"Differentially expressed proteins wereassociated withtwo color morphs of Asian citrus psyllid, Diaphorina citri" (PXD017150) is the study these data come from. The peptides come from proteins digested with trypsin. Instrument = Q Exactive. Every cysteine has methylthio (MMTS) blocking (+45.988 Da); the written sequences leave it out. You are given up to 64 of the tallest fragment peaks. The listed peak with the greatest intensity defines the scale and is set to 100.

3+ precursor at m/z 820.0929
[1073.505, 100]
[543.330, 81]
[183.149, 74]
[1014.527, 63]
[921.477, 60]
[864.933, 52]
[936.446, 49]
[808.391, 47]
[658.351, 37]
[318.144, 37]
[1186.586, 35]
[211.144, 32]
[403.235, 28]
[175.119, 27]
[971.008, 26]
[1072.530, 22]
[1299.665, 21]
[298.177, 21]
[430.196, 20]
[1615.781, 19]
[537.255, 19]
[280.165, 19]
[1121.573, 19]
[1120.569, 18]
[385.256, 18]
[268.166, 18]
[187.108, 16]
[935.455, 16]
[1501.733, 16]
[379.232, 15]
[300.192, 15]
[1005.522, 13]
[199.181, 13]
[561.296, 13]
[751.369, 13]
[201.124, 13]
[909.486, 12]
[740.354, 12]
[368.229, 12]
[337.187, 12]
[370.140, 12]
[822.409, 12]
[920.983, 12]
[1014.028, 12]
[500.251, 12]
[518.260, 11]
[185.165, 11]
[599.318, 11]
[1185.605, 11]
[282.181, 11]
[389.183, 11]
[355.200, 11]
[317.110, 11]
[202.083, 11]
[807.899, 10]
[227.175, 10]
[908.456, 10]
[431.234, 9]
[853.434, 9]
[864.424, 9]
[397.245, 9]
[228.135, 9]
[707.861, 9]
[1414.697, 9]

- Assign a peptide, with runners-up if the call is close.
  YGPLSVLLNSDLIHDYN[Deamidated]GTPIR [very strong, 99%]

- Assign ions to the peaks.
  y1 (175.119); y3 (385.256); y5 (543.330); y6 (658.351); y8 (936.446); y9 (1073.505); y9++ (537.255); y10 (1186.586); y11 (1299.665); y12 (1414.697); y12++ (707.861); y13 (1501.733); y13++ (751.369); y14 (1615.781); y14++ (808.391); y15++ (864.933); y16++ (921.477); y17++ (971.008); y18++ (1014.527); b3 (318.144); b4 (431.234); b5 (518.260); y3-NH3 (368.229); y18-H2O++ (1005.522); b5-H2O (500.251); b6-H2O (599.318); a4 (403.235); PL-CO internal (183.149); SV internal (187.108); LL-CO internal (199.181); LS internal (201.124); NS internal (202.083); PL internal (211.144); LL internal (227.175); LN internal (228.135); GPL internal (268.166); PLS-H2O internal (280.165); LSV-H2O internal (282.181); PLS internal (298.177); LSV internal (300.192); NSD internal (317.110); GPLS internal (355.200); PLSV internal (397.245); LNSD internal (430.196)

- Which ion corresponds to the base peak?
  The ion at m/z 1073.505 is y9, corresponding to the last 9 residues (HDYNGTPIR), charge 1+.

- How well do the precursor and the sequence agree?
  We calculate m/z 820.0919, so the error is +1.2 ppm.

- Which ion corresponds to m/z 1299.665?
  The identity of the m/z 1299.665 peak is y11: the last 11 residues (LIHDYNGTPIR), charge 1+.